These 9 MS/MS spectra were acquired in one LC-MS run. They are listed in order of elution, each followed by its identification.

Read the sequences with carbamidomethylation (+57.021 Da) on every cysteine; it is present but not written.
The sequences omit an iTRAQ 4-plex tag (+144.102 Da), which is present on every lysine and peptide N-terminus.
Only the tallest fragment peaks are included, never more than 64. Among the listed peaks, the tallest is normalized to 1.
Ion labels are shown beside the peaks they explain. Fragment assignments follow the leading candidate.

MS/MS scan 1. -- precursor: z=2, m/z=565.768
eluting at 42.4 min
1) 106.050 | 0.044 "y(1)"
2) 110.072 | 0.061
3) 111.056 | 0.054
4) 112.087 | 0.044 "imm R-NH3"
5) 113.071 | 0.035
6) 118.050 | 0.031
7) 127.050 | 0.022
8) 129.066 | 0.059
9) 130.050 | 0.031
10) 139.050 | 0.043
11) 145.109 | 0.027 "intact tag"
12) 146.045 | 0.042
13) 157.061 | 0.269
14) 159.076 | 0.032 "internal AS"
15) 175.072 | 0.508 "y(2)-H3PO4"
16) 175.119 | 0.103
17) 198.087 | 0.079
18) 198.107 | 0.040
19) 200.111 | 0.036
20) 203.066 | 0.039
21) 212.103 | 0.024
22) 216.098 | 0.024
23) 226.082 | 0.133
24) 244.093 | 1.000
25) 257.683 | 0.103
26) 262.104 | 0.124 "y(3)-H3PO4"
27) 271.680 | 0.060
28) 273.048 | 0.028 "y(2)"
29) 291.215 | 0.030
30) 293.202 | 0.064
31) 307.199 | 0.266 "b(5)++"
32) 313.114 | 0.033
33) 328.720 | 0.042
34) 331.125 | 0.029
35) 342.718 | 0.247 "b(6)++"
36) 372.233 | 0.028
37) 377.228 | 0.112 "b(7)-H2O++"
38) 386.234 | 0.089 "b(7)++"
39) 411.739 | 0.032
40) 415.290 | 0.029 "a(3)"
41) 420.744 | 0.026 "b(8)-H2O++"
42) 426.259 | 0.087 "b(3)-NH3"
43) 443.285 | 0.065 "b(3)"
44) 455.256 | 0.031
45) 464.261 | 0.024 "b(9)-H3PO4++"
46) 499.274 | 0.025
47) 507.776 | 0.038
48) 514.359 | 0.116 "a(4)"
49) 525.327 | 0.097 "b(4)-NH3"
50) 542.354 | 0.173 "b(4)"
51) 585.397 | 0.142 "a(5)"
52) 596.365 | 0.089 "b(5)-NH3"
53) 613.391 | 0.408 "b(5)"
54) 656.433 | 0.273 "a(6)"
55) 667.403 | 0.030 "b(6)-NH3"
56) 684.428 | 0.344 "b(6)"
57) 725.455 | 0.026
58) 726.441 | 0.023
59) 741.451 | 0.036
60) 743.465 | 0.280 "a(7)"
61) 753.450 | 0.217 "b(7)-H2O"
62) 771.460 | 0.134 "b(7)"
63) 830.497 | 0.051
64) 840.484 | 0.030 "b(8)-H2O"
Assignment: RAAVAASSS[Phospho]S (good, 95%)
Calculated mass: 1129.5251 Da

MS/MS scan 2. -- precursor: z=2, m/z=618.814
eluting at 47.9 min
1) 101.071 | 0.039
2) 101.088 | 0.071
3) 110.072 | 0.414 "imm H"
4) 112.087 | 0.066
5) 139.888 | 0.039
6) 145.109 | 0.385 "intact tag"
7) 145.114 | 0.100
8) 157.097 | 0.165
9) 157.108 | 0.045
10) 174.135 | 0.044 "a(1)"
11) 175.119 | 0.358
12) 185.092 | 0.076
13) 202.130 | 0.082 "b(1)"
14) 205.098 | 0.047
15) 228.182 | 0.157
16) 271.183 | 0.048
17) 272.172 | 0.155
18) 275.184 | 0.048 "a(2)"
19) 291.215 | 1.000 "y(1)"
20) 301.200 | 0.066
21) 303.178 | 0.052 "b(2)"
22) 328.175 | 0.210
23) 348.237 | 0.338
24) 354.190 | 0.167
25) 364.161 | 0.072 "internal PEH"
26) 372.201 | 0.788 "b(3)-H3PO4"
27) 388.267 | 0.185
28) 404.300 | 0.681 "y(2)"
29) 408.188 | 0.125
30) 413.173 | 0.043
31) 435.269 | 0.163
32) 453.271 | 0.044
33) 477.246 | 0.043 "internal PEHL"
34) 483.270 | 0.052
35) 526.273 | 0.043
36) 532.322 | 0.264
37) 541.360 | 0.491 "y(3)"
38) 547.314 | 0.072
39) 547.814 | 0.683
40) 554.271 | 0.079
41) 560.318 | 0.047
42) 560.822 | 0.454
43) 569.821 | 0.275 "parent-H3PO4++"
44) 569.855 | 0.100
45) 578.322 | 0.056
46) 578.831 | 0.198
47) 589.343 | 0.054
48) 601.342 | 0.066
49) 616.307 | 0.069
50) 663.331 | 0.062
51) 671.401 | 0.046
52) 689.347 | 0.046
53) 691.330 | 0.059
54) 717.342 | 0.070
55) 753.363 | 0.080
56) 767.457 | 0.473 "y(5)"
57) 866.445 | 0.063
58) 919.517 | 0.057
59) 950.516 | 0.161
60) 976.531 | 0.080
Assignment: GTS[Phospho]PEHLK (firm, 99%)
Calculated mass: 1235.6155 Da

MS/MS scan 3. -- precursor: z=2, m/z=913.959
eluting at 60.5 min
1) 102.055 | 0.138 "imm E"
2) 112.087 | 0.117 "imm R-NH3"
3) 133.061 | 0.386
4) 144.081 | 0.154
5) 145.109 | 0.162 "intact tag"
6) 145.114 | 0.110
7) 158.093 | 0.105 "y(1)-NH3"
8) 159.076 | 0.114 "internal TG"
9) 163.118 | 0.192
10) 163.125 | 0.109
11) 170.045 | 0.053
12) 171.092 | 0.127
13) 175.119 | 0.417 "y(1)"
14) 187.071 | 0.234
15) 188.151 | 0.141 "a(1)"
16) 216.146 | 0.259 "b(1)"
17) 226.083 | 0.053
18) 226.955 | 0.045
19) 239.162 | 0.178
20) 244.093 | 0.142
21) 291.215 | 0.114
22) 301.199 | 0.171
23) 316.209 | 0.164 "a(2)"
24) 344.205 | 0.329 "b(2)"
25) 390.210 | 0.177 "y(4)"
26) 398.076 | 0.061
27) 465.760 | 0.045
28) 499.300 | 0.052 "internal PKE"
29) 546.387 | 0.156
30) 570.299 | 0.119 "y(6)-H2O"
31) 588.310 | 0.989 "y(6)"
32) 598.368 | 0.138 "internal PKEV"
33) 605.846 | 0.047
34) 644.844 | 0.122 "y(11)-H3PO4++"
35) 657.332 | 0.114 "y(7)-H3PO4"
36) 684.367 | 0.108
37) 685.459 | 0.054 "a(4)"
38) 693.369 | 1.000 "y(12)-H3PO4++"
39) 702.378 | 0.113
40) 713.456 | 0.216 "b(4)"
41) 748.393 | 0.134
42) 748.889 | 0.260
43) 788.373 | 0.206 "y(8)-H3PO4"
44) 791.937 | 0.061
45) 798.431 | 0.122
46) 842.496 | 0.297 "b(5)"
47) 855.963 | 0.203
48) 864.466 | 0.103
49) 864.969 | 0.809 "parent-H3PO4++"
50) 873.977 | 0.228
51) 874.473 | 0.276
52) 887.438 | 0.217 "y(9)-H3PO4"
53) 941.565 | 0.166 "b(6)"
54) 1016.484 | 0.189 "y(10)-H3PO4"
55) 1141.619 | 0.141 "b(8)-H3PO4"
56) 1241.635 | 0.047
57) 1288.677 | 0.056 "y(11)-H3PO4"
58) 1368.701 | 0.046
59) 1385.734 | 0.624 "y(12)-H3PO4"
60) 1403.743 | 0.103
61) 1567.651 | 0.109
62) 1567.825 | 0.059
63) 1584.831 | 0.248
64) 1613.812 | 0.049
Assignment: AQPKEVMS[Phospho]PTGSAR (firm, 99%)
Calculated mass: 1825.9001 Da

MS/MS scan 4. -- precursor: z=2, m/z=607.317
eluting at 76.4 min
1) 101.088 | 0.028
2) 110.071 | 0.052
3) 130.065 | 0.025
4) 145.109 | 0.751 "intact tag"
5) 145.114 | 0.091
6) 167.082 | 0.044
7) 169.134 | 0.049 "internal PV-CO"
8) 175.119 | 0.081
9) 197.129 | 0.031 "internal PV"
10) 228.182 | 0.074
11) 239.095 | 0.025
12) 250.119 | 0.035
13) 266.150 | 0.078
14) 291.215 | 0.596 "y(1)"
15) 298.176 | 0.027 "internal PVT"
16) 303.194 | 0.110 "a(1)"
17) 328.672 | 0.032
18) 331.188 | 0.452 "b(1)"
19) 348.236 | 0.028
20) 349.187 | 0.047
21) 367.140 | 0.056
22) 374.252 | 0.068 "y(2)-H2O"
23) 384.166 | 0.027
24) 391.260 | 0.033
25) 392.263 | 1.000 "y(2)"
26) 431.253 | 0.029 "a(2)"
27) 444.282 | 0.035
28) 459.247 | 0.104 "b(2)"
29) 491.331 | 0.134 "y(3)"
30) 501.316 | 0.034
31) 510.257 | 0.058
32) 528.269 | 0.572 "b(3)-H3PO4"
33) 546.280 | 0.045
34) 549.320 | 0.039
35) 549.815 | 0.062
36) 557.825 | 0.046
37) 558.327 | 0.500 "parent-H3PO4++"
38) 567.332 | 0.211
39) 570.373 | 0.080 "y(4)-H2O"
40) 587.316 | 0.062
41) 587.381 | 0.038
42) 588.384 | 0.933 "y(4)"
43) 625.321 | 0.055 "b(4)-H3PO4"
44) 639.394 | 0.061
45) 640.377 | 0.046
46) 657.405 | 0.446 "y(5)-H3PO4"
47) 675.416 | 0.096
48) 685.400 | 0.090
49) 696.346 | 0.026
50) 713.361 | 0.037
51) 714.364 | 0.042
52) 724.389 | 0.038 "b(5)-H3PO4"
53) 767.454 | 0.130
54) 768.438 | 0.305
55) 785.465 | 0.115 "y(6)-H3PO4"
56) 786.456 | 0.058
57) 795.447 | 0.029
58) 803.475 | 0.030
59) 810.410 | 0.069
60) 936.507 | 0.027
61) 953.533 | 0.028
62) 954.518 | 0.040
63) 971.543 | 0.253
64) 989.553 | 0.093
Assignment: WQS[Phospho]PVTK (firm, 99%)
Calculated mass: 1212.6148 Da

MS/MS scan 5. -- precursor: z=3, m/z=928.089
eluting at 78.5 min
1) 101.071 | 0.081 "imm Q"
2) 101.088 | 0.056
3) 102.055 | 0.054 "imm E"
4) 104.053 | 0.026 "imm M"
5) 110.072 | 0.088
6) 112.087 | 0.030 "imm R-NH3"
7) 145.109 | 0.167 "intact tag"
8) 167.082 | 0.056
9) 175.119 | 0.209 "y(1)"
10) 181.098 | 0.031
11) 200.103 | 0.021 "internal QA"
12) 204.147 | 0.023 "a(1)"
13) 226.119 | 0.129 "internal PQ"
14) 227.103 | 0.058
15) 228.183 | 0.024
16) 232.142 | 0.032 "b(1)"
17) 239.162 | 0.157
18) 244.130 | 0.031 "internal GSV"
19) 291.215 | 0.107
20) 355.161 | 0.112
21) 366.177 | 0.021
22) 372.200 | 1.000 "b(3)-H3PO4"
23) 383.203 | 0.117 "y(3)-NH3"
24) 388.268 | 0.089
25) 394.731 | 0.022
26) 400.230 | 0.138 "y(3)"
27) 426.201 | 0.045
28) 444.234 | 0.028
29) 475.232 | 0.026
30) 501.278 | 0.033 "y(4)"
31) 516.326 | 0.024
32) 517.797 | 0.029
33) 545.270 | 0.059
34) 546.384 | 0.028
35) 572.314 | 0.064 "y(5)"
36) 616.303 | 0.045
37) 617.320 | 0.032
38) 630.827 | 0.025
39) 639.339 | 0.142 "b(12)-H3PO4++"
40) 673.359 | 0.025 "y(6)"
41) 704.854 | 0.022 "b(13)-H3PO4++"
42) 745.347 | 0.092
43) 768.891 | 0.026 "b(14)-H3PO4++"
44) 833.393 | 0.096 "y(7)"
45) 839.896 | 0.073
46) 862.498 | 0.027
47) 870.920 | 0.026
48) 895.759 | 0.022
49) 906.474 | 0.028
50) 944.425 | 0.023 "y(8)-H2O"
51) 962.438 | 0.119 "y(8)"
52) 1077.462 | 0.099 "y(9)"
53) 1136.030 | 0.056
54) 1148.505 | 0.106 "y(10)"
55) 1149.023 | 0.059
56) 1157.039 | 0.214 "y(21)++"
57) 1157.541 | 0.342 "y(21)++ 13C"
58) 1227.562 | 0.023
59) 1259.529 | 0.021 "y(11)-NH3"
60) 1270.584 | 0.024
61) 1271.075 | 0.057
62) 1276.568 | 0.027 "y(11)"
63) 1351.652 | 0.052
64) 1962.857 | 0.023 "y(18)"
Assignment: SGT[Phospho]PPRPGSVTNMQADECTATPQR (firm, 98%)
Calculated mass: 2781.2333 Da

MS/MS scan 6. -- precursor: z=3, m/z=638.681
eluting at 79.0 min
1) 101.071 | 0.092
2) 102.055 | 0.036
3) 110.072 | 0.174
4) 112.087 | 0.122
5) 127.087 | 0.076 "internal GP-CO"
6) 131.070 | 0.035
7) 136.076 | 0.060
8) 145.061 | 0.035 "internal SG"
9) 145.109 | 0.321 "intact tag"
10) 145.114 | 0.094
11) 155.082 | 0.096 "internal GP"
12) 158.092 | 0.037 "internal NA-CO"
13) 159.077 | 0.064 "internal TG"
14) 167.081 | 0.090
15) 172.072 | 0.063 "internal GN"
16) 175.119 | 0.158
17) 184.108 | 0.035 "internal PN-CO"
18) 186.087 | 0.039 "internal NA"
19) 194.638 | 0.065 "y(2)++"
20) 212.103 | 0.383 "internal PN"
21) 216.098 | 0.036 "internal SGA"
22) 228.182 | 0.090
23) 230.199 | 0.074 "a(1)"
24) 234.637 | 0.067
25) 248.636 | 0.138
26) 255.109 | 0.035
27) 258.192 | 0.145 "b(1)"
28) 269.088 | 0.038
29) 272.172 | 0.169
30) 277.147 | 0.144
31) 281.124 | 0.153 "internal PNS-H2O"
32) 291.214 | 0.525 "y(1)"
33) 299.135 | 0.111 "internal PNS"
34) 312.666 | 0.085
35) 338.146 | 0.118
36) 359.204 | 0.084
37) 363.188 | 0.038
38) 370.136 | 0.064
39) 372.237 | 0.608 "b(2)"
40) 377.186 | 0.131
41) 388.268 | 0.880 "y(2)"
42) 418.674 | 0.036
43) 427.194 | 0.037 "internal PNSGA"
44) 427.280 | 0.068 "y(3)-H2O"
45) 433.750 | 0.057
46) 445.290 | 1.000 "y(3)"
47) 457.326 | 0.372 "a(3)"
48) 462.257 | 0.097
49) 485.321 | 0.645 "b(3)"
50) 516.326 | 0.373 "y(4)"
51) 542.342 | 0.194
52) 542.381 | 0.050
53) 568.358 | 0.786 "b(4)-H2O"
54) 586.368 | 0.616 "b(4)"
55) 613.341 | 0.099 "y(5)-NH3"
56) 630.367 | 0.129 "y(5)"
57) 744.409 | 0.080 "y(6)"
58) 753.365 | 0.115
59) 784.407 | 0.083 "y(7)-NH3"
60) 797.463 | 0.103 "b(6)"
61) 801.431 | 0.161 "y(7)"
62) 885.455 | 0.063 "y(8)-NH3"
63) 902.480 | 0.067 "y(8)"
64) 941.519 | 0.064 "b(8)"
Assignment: LNITPNSGATGNNAGPK (firm, 99%)
Calculated mass: 1913.0210 Da

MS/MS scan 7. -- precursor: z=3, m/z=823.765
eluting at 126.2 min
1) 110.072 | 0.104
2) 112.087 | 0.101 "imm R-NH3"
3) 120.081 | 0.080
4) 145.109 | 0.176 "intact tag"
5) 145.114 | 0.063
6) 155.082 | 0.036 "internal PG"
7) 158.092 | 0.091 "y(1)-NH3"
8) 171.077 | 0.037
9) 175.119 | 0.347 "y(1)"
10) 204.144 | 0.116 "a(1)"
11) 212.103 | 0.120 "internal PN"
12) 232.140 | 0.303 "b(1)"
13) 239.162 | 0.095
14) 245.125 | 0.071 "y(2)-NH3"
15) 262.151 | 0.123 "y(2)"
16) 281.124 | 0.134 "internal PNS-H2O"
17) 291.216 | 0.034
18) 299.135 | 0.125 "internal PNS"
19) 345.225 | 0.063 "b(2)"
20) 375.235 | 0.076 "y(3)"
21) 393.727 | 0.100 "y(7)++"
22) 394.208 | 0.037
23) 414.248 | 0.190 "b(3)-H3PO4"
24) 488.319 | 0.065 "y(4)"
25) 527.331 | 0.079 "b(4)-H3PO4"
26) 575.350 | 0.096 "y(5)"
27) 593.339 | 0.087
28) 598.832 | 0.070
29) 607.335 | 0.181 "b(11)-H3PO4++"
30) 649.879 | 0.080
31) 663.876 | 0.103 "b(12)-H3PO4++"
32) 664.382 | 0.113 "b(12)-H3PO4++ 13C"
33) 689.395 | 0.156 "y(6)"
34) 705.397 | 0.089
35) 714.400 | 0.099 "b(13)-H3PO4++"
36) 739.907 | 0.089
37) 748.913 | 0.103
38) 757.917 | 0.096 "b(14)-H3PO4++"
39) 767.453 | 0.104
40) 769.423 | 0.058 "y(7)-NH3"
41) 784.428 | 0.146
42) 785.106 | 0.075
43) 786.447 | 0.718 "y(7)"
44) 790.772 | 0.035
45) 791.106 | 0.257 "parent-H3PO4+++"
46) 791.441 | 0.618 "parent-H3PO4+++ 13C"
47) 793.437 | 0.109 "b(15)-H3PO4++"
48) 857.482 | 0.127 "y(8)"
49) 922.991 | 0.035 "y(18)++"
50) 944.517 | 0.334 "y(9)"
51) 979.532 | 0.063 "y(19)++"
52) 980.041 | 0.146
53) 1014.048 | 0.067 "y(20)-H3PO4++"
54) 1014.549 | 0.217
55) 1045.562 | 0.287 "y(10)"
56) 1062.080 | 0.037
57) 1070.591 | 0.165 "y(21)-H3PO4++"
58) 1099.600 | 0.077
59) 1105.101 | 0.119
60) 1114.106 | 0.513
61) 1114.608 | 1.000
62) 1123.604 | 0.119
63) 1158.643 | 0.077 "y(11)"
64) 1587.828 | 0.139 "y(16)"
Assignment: SIS[Phospho]LTRPGSSTLTSAPNSILSR (firm, 98%)
Calculated mass: 2468.2758 Da

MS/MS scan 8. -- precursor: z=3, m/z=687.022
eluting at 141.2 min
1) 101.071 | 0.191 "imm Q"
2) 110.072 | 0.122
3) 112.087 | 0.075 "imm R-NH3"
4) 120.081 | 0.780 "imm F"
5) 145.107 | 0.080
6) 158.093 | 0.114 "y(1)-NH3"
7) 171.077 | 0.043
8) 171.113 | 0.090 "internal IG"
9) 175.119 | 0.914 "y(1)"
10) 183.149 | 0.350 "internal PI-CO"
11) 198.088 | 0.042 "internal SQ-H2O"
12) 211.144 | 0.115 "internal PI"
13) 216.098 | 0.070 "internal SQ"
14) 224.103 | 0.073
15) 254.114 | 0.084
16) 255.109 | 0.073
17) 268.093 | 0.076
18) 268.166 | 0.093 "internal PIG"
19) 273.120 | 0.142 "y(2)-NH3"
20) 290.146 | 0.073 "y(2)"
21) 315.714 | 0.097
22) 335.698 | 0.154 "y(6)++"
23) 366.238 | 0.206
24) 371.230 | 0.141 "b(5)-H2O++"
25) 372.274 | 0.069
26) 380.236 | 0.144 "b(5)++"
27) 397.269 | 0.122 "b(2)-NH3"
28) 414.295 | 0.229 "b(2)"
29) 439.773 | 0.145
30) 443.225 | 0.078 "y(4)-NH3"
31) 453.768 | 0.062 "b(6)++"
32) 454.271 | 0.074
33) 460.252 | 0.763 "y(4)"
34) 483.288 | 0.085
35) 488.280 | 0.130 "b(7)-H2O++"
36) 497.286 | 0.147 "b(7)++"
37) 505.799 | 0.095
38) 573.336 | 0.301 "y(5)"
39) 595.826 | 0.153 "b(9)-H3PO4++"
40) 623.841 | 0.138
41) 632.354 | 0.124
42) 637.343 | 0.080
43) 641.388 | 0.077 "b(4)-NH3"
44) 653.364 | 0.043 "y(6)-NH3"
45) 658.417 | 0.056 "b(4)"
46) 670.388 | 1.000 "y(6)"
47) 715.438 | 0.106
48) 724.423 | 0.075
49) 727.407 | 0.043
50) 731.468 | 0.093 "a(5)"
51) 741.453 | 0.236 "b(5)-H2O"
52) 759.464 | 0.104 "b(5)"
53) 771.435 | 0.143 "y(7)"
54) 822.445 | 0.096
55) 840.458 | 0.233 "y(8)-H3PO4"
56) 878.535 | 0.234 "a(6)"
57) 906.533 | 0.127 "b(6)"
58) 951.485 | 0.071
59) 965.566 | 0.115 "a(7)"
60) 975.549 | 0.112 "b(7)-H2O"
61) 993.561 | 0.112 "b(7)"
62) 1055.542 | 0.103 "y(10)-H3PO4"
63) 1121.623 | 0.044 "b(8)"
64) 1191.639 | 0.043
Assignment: LRPFTFSQS[Phospho]TPIGLDR (firm, 98%)
Calculated mass: 2058.0421 Da

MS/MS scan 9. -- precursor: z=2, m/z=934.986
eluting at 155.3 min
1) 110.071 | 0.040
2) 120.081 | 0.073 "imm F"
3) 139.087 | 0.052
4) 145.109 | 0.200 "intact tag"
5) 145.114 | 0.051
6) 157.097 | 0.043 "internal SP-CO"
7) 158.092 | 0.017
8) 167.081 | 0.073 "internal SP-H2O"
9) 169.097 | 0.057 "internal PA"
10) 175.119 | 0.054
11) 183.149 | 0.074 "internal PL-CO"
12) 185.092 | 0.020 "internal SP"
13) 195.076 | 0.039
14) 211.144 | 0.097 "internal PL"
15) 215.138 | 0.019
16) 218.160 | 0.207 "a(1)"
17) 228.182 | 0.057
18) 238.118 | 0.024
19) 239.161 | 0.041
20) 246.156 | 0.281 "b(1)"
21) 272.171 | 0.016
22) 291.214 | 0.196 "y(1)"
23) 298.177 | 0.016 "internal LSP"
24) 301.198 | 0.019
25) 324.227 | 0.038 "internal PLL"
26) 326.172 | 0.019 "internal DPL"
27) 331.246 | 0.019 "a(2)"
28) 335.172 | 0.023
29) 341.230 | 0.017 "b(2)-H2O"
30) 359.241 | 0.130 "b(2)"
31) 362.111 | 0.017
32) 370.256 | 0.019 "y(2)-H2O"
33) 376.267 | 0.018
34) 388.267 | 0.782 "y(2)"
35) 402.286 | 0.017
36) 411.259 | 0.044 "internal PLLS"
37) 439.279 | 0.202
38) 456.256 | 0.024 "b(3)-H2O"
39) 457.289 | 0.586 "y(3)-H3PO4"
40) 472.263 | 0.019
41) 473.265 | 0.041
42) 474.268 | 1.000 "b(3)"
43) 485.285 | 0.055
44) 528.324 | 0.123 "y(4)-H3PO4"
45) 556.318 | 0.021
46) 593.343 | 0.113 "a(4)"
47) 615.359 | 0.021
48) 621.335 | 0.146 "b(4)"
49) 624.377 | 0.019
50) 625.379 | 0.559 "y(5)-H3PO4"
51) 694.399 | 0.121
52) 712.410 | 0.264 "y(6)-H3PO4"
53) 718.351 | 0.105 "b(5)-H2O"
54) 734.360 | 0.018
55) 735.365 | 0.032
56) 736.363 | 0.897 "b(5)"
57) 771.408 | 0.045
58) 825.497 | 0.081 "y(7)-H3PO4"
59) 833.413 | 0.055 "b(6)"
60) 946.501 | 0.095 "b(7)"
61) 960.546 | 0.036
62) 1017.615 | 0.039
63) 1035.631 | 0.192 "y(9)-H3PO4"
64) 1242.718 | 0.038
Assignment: TLDFDPLLSPAS[Phospho]PK (firm, 99%)
Calculated mass: 1867.9576 Da

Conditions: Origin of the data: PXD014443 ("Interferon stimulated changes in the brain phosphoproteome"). The origin of the sample is Mus musculus. The sample: material: primary astrocytes; extract: singly phosphorylated peptides; fraction: 2. Protease used: trypsin. Data were collected on Q Exactive.